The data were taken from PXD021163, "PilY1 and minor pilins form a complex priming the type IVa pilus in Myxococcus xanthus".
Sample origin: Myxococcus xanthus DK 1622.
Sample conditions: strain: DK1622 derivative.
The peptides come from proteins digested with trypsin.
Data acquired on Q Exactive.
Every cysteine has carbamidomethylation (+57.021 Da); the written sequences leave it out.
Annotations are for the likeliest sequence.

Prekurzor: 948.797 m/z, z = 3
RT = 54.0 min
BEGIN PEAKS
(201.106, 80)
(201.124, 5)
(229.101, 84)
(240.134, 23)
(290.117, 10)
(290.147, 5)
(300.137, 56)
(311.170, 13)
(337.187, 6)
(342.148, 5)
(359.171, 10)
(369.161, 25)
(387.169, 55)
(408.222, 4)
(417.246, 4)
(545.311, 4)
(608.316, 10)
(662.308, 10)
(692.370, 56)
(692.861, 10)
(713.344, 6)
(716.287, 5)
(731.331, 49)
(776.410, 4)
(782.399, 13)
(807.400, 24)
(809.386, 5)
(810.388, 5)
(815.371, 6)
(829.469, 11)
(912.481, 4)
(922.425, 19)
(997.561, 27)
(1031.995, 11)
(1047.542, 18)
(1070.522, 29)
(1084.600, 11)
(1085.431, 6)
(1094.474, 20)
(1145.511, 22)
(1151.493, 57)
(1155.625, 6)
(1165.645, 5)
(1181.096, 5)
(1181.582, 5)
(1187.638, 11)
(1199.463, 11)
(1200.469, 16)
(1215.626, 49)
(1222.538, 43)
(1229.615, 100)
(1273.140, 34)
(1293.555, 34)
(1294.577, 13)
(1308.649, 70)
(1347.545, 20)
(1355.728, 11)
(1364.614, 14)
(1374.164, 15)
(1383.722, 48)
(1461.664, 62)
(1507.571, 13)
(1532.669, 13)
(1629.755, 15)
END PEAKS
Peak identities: 417.246 = y3 +IER | 545.311 = y4 +Q | 692.370 = y5 +F | 807.400 = y6 +D | 922.425 = y7 +D | 1094.474 = y9 +GD | 1151.493 = y10 +G | 1222.538 = y11 +A | 1293.555 = y12 +A | 1364.614 = y13 +A | 1461.664 = y14 +P | 731.331 = y14^2 | 1532.669 = y15 +A | 1629.755 = y16 +P | 815.371 = y16^2 | 1031.995 = y21^2 | 1181.096 = y24^2 +AAR | 1229.615 = y25^2 +P | 1273.140 = y26^2 +S | 1308.649 = y27^2 +A | 1374.164 = y28^2 +M | 229.101 = b2 +PM | 300.137 = b3 +A | 387.169 = b4 +S | 782.399 = b8 | 1047.542 = b11 +PPA | 1215.626 = b13 +PA | 608.316 = b13^2 | 1383.722 = b15 +PA | 776.410 = b17^2 +PA | 369.161 = b4-H2O | 201.106 = a2 | 1187.638 = a13 | 1355.728 = a15 | 240.134 = int PAA | 290.117 = int MAS | 311.170 = int APAA | 337.187 = int PAPA | 408.222 = int PAPAA
Call: PMASPAARPPAPAPAPAAAGGDDDFQIER
Confidence: 90%
Modified residues: none | Theoretical neutral mass: 2843.3661 Da | Intensity explained: 82% | Bonds covered: 20 of 28 | Precursor neutral mass: 2843.369 Da